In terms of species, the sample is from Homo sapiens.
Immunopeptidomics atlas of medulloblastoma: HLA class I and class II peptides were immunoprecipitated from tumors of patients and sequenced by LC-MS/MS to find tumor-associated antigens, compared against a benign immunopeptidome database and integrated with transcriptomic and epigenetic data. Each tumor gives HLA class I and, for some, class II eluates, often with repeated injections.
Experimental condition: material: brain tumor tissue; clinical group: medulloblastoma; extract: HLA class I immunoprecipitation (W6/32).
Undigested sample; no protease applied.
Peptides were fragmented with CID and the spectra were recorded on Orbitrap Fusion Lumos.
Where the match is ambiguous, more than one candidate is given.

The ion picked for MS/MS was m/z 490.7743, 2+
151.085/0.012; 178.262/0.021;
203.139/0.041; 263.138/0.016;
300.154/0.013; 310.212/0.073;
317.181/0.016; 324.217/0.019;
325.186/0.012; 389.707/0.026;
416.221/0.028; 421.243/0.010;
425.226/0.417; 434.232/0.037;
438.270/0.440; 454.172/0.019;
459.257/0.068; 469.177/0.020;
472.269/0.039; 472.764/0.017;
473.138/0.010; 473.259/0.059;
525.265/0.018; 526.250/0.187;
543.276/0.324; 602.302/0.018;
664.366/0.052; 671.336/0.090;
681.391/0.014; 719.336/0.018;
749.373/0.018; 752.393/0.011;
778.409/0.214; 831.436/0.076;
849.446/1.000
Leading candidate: LPVQPENAL
Assignment confidence: 0.99
Theoretical neutral mass: 979.5338 Da | Error: +0.2 ppm | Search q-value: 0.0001 | Protein match: Torsin-1A-interacting protein 1 (TOR1AIP1, Q5JTV8) | Location: 569-577 | Residues whose order the peaks leave open: L1-V3, P5-E6
Assignments: [(849.446, "b8"), (438.270, "b4"), (543.276, "y5"), (778.409, "b7"), (526.250, "y5-NH3"), (671.336, "y6"), (831.436, "b8-H2O"), (310.212, "b3"), (664.366, "b6"), (203.139, "y2"), (525.265, "y5-H2O"), (317.181, "y3"), (300.154, "y3-NH3"), (325.186, "int PVQ"), (752.393, "y7-H2O"), (421.243, "b4-NH3")]